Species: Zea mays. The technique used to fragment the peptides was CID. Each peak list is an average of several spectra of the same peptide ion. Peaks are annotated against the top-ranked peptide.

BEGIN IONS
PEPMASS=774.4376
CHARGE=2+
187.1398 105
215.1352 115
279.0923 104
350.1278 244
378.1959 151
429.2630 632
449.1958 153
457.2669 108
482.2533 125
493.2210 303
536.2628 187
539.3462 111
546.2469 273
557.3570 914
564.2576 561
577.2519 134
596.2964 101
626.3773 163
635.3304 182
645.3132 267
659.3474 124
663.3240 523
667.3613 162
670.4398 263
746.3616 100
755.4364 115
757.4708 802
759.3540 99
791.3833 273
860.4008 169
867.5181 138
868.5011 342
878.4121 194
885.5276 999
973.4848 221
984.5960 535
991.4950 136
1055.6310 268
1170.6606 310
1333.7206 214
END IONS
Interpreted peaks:
187.1398	a2
215.1352	b2
279.0923	int. YD
350.1278	int. YDA
378.1959	b3
429.2630	y4
449.1958	int. YDAV
457.2669	int. QSIK
493.2210	b4
536.2628	a5
539.3462	y5-H2O
546.2469	b5-H2O
557.3570	y5
564.2576	b5
635.3304	a6
645.3132	b6-H2O
659.3474	b12(2+)
663.3240	b6
667.3613	y12(2+)
670.4398	y6
757.4708	y7
791.3833	b7
860.4008	b8-H2O
867.5181	y8-H2O
868.5011	y8-NH3
878.4121	b8
885.5276	y8
973.4848	b9-H2O
984.5960	y9
991.4950	b9
1055.6310	y10
1170.6606	y11
1333.7206	y12
Rank 1: TLYDAVQSIKPTVL (0.99)
Modifications: none | Formula: C71H118N16O22 | Intensity explained: 92% | Species: Zea mays